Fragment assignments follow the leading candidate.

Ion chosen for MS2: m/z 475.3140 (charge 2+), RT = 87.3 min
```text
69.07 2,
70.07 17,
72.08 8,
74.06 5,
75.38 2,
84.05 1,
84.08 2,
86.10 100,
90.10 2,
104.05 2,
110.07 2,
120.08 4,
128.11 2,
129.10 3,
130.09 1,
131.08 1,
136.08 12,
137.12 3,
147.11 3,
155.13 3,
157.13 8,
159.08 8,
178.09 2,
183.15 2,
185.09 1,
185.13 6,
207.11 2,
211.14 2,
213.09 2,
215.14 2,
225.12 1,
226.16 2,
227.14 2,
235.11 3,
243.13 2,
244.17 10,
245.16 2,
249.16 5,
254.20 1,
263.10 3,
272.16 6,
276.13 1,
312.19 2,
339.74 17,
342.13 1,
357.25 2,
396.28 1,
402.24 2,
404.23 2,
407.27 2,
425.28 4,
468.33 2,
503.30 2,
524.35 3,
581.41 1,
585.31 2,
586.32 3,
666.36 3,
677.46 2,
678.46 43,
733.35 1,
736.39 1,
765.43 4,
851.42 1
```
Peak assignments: 86.10 -> immonium L/I, 678.46 -> y6, 70.07 -> immonium P, 339.74 -> y6++, 244.17 -> a3, 159.08 -> b2, 72.08 -> immonium V, 272.16 -> b3, 74.06 -> a1, 425.28 -> int. IPLT, 137.12 -> y1-H2O, 155.13 -> y1, 524.35 -> int. PLTIV, 215.14 -> int. LT, 468.33 -> y4, 183.15 -> int. IP-CO, 312.19 -> int. PLT, 211.14 -> int. IP, 226.16 -> y4-NH3++, 396.28 -> y7++, 254.20 -> y2, 581.41 -> y5, 131.08 -> a2
Candidate peptides:
1. TGIPLTIVK[+8.0142], 99%
PTMs: a heavy SILAC label on K9 | Elemental formula: C38[13C]6H80N8[15N]2O12 | Explained intensity: 70% | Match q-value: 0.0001 | Organism: Drosophila melanogaster | Residues the ladder does not order: T1-G2, T6-I7

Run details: Organism: Drosophila melanogaster. The sample: strain: S2R+; material: cells; silac mix: Hakai knockdown (heavy) vs lacZ control knockdown (light), forward. Cleaved with trypsin. Instrument used: Q Exactive Plus. Fragmentation used: HCD.